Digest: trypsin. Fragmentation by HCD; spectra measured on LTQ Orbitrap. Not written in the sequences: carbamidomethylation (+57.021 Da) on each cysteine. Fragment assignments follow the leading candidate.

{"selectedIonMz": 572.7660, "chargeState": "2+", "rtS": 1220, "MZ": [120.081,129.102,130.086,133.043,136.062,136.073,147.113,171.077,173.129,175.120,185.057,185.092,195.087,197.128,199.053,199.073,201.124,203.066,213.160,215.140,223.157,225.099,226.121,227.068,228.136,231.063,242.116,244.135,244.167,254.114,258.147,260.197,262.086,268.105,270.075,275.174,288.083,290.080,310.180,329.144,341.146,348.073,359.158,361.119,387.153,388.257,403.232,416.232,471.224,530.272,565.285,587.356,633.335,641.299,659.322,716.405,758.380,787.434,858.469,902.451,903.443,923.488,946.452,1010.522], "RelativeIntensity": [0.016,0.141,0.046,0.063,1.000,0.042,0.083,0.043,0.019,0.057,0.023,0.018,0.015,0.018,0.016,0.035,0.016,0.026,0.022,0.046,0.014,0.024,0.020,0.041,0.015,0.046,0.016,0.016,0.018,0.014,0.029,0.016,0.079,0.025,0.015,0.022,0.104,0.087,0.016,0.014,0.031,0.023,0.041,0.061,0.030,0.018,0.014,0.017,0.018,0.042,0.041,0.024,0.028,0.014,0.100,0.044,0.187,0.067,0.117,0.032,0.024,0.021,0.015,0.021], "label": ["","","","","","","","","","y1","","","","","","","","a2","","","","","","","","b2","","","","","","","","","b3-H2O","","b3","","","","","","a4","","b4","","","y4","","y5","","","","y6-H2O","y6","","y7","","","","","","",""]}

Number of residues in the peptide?
11 residues.

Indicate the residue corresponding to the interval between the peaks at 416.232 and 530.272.
Peak-to-peak difference 114.040; matches asparagine (N), residue mass 114.043.

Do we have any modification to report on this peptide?
The answer is no.

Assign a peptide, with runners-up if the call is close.
DDGVVENGPSR
Chance of being right: 99%

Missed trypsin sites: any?
Missed sites: 0.